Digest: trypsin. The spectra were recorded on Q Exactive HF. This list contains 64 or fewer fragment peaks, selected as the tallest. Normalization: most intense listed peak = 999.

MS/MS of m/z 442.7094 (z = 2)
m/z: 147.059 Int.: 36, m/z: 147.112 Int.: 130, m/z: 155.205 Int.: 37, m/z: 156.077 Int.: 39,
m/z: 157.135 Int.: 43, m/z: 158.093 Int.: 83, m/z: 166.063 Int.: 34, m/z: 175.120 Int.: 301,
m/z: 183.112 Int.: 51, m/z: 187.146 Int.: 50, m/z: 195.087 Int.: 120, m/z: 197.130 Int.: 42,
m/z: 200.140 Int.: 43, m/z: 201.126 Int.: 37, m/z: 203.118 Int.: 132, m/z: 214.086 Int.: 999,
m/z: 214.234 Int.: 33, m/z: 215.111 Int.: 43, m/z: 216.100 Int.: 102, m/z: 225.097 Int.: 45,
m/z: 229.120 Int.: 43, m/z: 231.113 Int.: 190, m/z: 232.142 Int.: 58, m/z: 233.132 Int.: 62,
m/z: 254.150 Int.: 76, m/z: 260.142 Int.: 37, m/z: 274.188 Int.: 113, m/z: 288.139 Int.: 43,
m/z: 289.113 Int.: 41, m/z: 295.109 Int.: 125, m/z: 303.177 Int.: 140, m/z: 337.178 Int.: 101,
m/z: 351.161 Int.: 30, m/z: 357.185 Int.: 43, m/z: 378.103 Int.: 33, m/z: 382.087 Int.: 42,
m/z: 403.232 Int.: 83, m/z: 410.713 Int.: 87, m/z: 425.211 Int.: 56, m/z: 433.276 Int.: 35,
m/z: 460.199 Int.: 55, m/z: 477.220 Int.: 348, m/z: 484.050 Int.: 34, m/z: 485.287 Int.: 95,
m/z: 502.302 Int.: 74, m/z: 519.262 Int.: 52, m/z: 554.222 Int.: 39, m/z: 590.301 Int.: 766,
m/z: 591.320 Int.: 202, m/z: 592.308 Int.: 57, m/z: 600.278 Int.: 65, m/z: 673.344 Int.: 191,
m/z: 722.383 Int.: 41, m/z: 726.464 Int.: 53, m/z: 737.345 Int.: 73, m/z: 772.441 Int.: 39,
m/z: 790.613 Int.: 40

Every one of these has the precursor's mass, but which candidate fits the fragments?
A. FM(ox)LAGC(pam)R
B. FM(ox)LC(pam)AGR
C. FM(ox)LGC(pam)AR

Answer: B

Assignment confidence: 90%
Peak identities: 175.120 y1 | 232.142 y2 | 303.177 y3 | 477.220 y4 | 590.301 y5 | 737.345 y6 | 295.109 b2 | 158.093 y1-NH3 | 215.111 y2-NH3 | 460.199 y4-NH3 | 673.344 y6-CH4SO | 231.113 b2-CH4SO